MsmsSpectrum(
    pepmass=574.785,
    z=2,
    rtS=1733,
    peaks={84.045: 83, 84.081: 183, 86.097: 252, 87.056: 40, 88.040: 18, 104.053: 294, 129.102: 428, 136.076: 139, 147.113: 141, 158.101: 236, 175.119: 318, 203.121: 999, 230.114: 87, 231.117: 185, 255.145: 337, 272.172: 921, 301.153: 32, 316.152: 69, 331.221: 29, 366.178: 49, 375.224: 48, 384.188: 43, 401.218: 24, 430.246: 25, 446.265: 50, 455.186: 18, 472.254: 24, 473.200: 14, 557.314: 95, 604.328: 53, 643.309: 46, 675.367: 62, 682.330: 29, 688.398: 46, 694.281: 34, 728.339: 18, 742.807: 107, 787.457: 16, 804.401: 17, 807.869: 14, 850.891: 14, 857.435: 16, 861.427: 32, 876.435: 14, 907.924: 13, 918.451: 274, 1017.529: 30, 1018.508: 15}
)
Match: MVGGEASAAVEK
How sure: 99%
Elemental formula: C47H81N13O18S | Explained intensity: 50% | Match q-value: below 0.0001 | Source protein: CDKN2AIP N-terminal-like protein (Cdkn2aipnl, Q9D211) | Residues: 1-12 | Neutral mass: 1147.555 Da | Residues the ladder does not order: S7-A8, V10-E11
Labelled peaks: 84.05 (imm E-18), 84.08 (imm K-17), 104.05 (imm M), 129.10 (y1-18), 147.11 (y1), 203.12 (a2), 230.11 (ASA internal), 231.12 (b2), 301.15 (ASAA internal), 375.22 (y3), 446.27 (y4), 604.33 (y6), 675.37 (y7), 804.40 (y8), 861.43 (y9), 918.45 (y10), 1017.53 (y11)

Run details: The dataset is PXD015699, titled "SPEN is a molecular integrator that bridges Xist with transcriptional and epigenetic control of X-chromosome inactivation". Biological source: Mus musculus. Recorded for this sample: material: nuclear extract; extract: GFP-trap immunoprecipitate. Digestion protease: trypsin. For these measurements the instrument was Q Exactive HF-X and fragmentation was done by HCD.